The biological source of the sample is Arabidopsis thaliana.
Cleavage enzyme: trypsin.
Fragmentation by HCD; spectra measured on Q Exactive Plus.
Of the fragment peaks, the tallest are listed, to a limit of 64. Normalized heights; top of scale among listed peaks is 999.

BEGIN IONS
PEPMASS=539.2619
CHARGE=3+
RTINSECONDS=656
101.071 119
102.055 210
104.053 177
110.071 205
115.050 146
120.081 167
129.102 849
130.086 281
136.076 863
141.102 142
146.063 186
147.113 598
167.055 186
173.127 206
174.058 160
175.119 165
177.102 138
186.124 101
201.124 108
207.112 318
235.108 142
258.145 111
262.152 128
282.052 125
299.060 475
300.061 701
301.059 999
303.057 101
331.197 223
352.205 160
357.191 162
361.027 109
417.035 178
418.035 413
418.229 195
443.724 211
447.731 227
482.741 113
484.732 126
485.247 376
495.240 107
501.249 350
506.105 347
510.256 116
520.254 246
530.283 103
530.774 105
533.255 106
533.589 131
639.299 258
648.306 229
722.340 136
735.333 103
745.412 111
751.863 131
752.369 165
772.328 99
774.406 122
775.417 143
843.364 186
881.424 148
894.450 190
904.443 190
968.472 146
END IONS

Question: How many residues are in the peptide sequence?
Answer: Residue count: 12.

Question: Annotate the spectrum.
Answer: y1 +K = 147.113, y4 +YAE = 510.256, y5 +E = 639.299, y6 +K(gg) = 881.424, y7 +S = 968.472, y7++ = 484.732, b3 +RAE = 357.191, b4 +Q = 485.247, b5 +Y = 648.306, b6 +S = 735.333, y1-H2O = 129.102, y1-NH3 = 130.086, y2-H2O = 258.145, precursor-H2O+++ = 533.255, precursor-NH3+++ = 533.589, Q immonium = 101.071, E immonium = 102.055, Y immonium = 136.076

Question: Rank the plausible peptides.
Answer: RAEQYSK(gg)EYAEK (prob. 0.99)